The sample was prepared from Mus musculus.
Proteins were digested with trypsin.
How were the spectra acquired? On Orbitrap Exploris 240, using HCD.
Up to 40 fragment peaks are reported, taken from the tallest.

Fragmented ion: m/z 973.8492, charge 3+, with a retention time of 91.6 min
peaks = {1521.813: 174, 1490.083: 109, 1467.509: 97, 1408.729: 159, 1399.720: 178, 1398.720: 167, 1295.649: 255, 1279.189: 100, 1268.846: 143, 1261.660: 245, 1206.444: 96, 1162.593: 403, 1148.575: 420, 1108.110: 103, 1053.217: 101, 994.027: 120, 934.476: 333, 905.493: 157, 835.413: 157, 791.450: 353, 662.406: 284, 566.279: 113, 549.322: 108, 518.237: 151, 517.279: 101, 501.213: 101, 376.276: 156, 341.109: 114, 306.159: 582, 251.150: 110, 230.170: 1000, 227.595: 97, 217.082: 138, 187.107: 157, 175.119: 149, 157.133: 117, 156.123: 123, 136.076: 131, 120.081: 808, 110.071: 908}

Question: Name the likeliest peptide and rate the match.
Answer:
* [TMT6plex]-VYGIENQDFLLHVLDVGFLPDMR: confident, 99%

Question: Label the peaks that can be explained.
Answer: 230.170 is whole tag | 110.071 is Imm-H | 120.081 is Imm-F | 306.159 is y2 | 1148.575 is b8 | 1162.593 is y10 | 791.450 is b5 | 934.476 is y8 | 662.406 is b4 | 1295.649 is b9 | 1261.660 is y11 | 1399.720 is y12 isotope | 1521.813 is b11 | 1398.720 is y12 | 1408.729 is b10 | 905.493 is b6 | 835.413 is y7 | 518.237 is y4 | 175.119 is y1 | 136.076 is Imm-Y | 251.150 is int. LH | 549.322 is b3 | 501.213 is y4-NH3

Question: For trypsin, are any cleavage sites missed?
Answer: Missed cleavages: none.